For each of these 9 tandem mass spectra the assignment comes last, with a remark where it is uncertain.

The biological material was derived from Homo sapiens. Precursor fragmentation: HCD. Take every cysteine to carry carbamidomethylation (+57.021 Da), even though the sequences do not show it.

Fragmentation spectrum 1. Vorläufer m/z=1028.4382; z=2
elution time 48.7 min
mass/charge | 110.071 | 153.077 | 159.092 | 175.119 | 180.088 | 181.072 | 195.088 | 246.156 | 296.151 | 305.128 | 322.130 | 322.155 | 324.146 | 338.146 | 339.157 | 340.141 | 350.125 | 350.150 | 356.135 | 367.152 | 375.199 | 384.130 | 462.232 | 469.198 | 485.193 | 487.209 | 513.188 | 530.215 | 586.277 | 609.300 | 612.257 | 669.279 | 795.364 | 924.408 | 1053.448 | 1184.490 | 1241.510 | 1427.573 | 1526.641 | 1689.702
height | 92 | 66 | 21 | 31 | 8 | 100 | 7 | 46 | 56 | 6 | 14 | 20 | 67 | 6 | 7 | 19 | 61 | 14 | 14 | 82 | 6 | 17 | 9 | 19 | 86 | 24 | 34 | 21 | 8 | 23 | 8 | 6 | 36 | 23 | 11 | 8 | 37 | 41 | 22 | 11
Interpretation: [+43.0058]-HWYVGEGMEEGEFSEAR
Conf.: 99%
Molecular formula: C89H122N24O31S
Monoisotopic mass: 2054.8429 Da
Explained intensity: 62%
Peaks accounted for: b1 = 181.072; Imm-H = 110.071; b2 = 367.152; a1 = 153.077; y2 = 246.156; y13 = 1427.573; y11 = 1241.510; y7 = 795.364; y1 = 175.119; y8 = 924.408; y5 = 609.300; y14 = 1526.641; b3 = 530.215; Imm-W = 159.092; int(WY-CO) = 322.155; int(WY) = 350.150; y15 = 1689.702; y9 = 1053.448; y4 = 462.232; y11-H2O(2+) = 612.257; y10 = 1184.490; a2 = 339.157; y3 = 375.199

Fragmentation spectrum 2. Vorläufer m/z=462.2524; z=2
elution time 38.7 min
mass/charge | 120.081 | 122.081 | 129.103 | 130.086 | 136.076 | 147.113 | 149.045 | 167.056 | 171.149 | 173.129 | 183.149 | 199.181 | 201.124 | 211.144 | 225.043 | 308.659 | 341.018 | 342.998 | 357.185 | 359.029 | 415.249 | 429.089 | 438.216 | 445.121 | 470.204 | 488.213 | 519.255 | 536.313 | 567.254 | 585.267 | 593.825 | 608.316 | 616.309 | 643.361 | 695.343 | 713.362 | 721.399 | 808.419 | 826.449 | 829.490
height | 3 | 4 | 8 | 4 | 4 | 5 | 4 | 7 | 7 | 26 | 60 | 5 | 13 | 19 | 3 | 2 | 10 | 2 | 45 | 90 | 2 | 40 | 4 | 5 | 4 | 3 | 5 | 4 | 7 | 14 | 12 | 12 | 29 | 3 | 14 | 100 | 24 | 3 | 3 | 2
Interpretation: PLPPGWEK
Conf.: 99%
Molecular formula: C45H66N10O11
Monoisotopic mass: 922.4913 Da
Explained intensity: 48%
Peaks accounted for: y6 = 713.362; a2 = 183.149; y6(2+) = 357.185; y5 = 616.309; b2 = 211.144; y1-H2O = 129.103; int(PPGWE) = 567.254; y1 = 147.113; y4 = 519.255; y1-NH3 = 130.086; int(PPGW) = 438.216; int(PGWE) = 470.204; y7 = 826.449; y5(2+) = 308.659

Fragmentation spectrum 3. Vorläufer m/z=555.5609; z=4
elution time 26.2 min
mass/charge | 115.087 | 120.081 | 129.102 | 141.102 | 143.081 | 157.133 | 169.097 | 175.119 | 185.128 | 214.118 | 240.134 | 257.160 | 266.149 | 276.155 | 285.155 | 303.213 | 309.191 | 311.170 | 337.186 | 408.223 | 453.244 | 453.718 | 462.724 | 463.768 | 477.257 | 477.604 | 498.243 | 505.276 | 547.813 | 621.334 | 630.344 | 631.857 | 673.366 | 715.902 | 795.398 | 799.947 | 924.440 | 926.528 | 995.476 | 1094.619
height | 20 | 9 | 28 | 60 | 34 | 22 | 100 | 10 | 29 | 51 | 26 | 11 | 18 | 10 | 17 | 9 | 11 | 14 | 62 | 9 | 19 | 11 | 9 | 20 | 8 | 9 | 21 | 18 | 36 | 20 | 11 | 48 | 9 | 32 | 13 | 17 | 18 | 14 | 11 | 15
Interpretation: AAAAPAPAPAPAPAPAPAKPKEEK
Conf.: 90%
Molecular formula: C101H163N27O29
Monoisotopic mass: 2218.2110 Da
Explained intensity: 78%
From protein: Myosin light chain 1/3, skeletal muscle isoform (MYL1, P05976)
Residues: 14-37
Species: Homo sapiens
Peaks accounted for: int(AP) = 169.097; int(APAP) = 337.186; int(AP-CO) = 141.102; b3 = 214.118; y12(2+) = 631.857; y10(2+) = 547.813; b2 = 143.081; y14(2+) = 715.902; y1-H2O = 129.102; int(AAP) = 240.134; b8 = 621.334; y8(2+) = 463.768; a2 = 115.087; b6 = 453.244; int(PAP) = 266.149; int(PAPAPA) = 505.276; y16(2+) = 799.947; b4 = 285.155; y10 = 1094.619; y8 = 926.528; int(AAAP) = 311.170; y5 = 630.344; a4 = 257.160; y2 = 276.155; y14(3+) = 477.604

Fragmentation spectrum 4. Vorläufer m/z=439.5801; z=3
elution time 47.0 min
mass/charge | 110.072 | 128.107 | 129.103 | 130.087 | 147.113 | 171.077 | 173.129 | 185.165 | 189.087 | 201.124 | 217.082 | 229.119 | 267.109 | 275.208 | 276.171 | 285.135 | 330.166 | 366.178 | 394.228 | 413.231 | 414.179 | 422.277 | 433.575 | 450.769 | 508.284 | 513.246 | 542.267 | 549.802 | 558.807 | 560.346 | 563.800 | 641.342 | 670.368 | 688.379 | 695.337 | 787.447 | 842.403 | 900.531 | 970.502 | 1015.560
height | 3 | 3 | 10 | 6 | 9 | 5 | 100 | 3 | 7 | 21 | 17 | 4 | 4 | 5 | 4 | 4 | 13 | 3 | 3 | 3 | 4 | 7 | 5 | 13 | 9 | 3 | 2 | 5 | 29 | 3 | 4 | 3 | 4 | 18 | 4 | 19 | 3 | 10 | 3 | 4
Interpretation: SLTDLVEHFKK
Conf.: 99%
Molecular formula: C60H97N15O18
Monoisotopic mass: 1315.7136 Da
Explained intensity: 91%
From protein: Tyrosine-protein phosphatase non-receptor type 6 (PTPN6, P29350)
Residues: 186-196
Species: Homo sapiens
Peaks accounted for: a2 = 173.129; y9(2+) = 558.807; b2 = 201.124; y6 = 787.447; y5 = 688.379; int(TD) = 217.082; int(LTD) = 330.166; y7(2+) = 450.769; y7 = 900.531; y1-H2O = 129.103; y8(2+) = 508.284; y1 = 147.113; y3 = 422.277; int(TD-CO) = 189.087; y1-NH3 = 130.087; y9-H2O(2+) = 549.802; precursor-H2O(3+) = 433.575; y2 = 275.208; int(EHF) = 414.179; y5-H2O = 670.368; int(HF) = 285.135; int(DL) = 229.119; int(FK) = 276.171; int(EH) = 267.109; y8 = 1015.560; Imm-H = 110.072; int(VEH) = 366.178; int(HFK) = 413.231; y6(2+) = 394.228; int(VEHF) = 513.246

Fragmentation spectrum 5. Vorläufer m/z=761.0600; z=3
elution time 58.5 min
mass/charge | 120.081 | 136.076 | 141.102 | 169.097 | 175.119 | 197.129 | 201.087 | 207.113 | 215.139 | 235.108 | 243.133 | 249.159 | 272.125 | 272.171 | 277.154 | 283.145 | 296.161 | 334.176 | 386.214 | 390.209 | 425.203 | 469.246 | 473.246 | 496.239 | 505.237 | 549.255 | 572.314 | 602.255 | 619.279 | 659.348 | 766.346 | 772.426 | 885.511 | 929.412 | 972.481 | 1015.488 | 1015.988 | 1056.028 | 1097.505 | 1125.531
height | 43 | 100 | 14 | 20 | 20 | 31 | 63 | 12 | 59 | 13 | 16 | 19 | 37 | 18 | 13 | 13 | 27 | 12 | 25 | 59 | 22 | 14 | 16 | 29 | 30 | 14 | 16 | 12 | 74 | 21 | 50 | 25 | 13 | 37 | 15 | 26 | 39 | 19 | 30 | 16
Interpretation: LGKTVTN[+0.9840]AVVTVPAYFNDSQR
Conf.: 90%
Molecular formula: C101H161N27O33
Monoisotopic mass: 2280.1750 Da
Explained intensity: 51%
From protein: Heat shock cognate 71 kDa protein (HSPA8, P11142)
Residues: 135-155
Species: Homo sapiens
Peaks accounted for: Imm-Y = 136.076; y5 = 619.279; y3 = 390.209; y6 = 766.346; Imm-F = 120.081; y7 = 929.412; int(VP) = 197.129; y9 = 1097.505; y4 = 505.237; int(PA) = 169.097; y1 = 175.119; y9(2+) = 549.255; b3-H2O(2+) = 141.102; b9 = 885.511; int(AY) = 235.108; int(AY-CO) = 207.113; y5-NH3 = 602.255

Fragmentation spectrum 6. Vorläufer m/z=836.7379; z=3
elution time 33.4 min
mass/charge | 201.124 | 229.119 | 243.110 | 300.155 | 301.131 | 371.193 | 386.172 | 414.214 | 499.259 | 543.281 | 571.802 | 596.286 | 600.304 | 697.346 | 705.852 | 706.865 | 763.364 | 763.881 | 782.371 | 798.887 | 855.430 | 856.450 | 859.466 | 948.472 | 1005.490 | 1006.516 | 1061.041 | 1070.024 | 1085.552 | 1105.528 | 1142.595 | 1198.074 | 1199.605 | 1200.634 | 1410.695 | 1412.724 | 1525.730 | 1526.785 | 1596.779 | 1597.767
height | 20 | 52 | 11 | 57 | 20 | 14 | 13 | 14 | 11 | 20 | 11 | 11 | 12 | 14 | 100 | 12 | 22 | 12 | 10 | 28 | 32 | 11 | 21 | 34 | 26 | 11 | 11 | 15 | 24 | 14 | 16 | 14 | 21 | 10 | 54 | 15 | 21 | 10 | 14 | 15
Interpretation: IDAAQNWLADPNGGPEGEEQIRGA
Conf.: 60%
Peaks accounted for: b3 = 300.155; b2 = 229.119; a2 = 201.124; b4 = 371.193; b5 = 499.259

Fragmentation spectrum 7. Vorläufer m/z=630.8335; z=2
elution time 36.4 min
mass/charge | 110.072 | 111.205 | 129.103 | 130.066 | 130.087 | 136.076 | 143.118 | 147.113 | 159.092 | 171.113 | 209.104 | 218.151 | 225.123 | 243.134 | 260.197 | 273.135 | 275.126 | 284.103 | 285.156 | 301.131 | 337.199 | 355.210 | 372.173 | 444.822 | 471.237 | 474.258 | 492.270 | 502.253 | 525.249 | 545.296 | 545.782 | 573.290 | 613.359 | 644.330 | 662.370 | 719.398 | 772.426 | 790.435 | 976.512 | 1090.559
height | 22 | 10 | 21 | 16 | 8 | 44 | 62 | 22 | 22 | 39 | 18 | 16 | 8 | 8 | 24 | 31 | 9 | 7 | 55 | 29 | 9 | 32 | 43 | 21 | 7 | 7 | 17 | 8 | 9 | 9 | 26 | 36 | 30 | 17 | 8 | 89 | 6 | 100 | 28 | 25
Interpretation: AVNWAGGLHHAK
Conf.: 99%
Molecular formula: C57H85N19O14
Monoisotopic mass: 1259.6523 Da
Explained intensity: 71%
Peaks accounted for: y8 = 790.435; y7 = 719.398; a2 = 143.118; b3 = 285.156; b2 = 171.113; y3 = 355.210; int(NW-CO) = 273.135; int(NW) = 301.131; y9 = 976.512; y10(2+) = 545.782; y10 = 1090.559; Imm-W = 159.092; Imm-H = 110.072; y1 = 147.113; y1-H2O = 129.103; int(HA) = 209.104; y4 = 492.270; y2 = 218.151; b5-NH3 = 525.249; y3-H2O = 337.199; int(HH) = 275.126; y6 = 662.370; y1-NH3 = 130.087; b4 = 471.237; y4-H2O = 474.258

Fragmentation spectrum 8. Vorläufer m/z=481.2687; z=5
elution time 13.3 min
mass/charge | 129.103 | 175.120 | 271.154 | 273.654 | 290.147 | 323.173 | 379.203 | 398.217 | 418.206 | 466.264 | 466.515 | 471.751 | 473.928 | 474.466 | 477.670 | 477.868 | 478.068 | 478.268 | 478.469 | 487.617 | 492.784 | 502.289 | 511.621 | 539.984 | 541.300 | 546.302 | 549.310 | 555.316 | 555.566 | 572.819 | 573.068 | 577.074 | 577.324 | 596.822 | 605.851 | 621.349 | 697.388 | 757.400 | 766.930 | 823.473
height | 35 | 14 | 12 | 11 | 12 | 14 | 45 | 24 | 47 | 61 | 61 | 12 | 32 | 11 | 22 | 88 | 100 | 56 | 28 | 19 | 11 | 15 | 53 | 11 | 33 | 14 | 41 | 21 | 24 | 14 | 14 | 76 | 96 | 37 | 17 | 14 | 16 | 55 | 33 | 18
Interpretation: PSKLDSGKELHINLIPNKQDR
Conf.: 99%
Molecular formula: C104H176N32O33
Monoisotopic mass: 2401.3078 Da
Explained intensity: 65%
From protein: Heat shock protein HSP 90-alpha (HSP90AA1, P07900)
Residues: 67-87
Species: Homo sapiens
Peaks accounted for: precursor-NH3(5+) M+1 = 478.068; precursor-NH3(5+) = 477.868; precursor-NH3(5+) M+2 = 478.268; y6 = 757.400; b14(3+) = 511.621; y3 = 418.206; y6(2+) = 379.203; y9(2+) = 549.310; b11(2+) = 596.822; b5 = 541.300; b14(2+) = 766.930; b13(3+) = 473.928; precursor-NH3(5+) M+3 = 478.469; b11(3+) = 398.217; precursor-H2O(5+) = 477.670; y12(3+) = 487.617; b15(2+) = 823.473; y10(2+) = 605.851; y18(3+) = 697.388; y1 = 175.120; y16(3+) = 621.349; y4 = 546.302; b5(2+) = 271.154; y2 = 290.147; b9(2+) = 471.751; y4(2+) = 273.654

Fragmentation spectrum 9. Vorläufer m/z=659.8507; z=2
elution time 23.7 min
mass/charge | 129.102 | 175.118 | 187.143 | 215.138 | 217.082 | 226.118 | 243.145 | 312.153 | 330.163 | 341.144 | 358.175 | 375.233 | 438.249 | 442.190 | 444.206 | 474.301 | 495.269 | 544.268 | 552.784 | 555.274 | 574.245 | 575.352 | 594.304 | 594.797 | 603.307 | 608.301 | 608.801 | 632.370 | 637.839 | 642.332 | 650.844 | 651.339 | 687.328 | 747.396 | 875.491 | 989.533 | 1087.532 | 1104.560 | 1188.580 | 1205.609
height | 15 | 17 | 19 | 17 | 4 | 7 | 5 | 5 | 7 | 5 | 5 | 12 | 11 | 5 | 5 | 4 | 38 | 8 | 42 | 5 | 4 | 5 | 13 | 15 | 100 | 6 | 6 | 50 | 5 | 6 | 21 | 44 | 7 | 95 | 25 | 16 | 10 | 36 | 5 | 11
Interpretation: ITDNKDGTVTVR
Conf.: 99%
Molecular formula: C54H95N17O21
Monoisotopic mass: 1317.6888 Da
Explained intensity: 91%
From protein: Filamin-A (FLNA, P21333)
Residues: 1820-1831
Species: Homo sapiens
Peaks accounted for: y11(2+) = 603.307; y7 = 747.396; y6 = 632.370; precursor-NH3(2+) = 651.339; y10(2+) = 552.784; y9(2+) = 495.269; y10 = 1104.560; y8 = 875.491; precursor-H2O(2+) = 650.844; a2 = 187.143; b2 = 215.138; y1 = 175.118; y9 = 989.533; y11-NH3(2+) = 594.797; y11-H2O(2+) = 594.304; y3 = 375.233; y8(2+) = 438.249; y11 = 1205.609; y10-NH3 = 1087.532; y10-NH3(2+) = 544.268; b6 = 687.328; b3 = 330.163; int(NK) = 243.145; b5-NH3 = 555.274; y11-NH3 = 1188.580; b4 = 444.206; y5 = 575.352; b3-H2O = 312.153; y4 = 474.301; int(TD) = 217.082